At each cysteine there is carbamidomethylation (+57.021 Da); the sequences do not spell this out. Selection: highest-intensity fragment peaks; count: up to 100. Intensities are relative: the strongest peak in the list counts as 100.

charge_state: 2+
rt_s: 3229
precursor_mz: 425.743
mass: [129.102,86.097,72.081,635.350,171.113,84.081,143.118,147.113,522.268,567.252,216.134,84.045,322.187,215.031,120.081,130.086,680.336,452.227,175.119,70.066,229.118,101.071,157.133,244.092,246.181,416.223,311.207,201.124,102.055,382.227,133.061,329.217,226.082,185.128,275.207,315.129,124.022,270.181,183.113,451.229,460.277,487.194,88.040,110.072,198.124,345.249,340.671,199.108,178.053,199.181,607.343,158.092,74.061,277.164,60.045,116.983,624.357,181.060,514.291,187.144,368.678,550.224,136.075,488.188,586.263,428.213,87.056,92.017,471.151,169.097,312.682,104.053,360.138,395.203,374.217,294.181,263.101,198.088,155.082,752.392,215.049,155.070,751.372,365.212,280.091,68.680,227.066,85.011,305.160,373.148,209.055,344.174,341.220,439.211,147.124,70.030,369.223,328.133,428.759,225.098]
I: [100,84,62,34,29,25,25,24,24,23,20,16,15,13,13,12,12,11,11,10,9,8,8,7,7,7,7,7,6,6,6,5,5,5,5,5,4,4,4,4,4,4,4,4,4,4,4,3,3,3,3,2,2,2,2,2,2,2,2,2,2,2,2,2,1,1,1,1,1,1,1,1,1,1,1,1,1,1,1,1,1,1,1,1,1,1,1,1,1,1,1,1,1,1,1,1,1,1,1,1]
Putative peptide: SKLAEFR, probability 99%
Calculated monoisotopic mass: 849.4709 Da | Matched intensity: 36% | Backbone bonds with an ion: 6 of 6 | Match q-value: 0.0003 | Neutral mass: 849.471 Da
Ion assignments:
mz,ion
175.119,y(1)
322.187,y(2)
451.229,y(3)
522.268,y(4)
635.350,y(5)
382.227,y(6) 2+
216.134,b(2)
329.217,b(3)
158.092,y(1)-NH3
305.160,y(2)-NH3
198.124,b(2)-H2O
199.108,b(2)-NH3
311.207,b(3)-H2O
60.045,a(1)
84.045,imm. E-H2O
84.081,imm. K-NH3
86.097,imm. L/I
102.055,imm. E
120.081,imm. F

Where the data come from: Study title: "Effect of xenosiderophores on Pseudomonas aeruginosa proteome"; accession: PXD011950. The biological material was derived from Pseudomonas aeruginosa PAO1. Sample details: strain: PAO1; material: cell lysate; medium: iron-starvation medium. Enzymatic digestion was performed using trypsin. The instrument used was Q Exactive.